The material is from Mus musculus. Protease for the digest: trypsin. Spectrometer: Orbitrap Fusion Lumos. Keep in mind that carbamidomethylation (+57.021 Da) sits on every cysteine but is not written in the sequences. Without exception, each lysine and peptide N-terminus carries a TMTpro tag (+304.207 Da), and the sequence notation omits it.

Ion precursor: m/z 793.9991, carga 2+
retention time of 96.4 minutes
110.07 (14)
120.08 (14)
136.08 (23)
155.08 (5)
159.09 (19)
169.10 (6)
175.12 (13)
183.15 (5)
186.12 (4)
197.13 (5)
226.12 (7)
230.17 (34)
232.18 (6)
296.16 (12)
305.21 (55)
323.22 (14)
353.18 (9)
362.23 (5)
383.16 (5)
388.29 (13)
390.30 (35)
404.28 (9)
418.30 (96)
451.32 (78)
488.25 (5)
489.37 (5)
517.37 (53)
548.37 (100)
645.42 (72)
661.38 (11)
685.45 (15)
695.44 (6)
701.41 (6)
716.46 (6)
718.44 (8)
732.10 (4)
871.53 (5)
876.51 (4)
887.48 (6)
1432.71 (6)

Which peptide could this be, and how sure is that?
IVPAWAPPK
Assignment confidence: 99%

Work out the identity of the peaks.
  159.09 W immonium
  169.10 PA internal
  197.13 VP internal
  305.21 tag ion
  390.30 a1
  418.30 b1
  451.32 y1
  489.37 a2
  517.37 b2
  548.37 y2
  645.42 y3
  685.45 b4
  716.46 y4
  871.53 b5

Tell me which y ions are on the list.
y1, y2, y3 and y4.

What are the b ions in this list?
b1, b2, b4 and b5.